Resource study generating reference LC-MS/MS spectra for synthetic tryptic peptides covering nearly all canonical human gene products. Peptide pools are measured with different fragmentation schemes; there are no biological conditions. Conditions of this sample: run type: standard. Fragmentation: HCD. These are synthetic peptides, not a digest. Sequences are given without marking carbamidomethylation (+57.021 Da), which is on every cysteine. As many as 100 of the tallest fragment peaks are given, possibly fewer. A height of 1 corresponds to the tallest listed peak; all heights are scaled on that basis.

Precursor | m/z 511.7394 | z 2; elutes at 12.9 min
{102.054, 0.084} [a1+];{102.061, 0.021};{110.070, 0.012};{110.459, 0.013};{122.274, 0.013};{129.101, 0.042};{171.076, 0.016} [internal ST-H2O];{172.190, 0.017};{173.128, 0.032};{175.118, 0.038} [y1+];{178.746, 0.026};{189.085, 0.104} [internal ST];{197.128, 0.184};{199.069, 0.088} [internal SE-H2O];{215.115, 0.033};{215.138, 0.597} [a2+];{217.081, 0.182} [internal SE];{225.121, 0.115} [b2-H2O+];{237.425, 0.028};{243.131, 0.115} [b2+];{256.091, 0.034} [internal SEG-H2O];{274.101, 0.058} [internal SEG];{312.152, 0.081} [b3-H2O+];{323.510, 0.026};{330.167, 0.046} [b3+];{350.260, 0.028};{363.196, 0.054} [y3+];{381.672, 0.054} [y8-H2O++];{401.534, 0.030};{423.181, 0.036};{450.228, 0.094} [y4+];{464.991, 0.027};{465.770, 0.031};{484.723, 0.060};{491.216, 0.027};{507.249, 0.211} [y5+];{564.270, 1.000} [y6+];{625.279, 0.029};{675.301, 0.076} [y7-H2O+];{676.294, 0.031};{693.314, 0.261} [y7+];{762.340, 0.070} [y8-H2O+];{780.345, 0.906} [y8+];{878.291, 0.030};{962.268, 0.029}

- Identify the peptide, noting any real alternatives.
  ELSEGGSSTR, near certain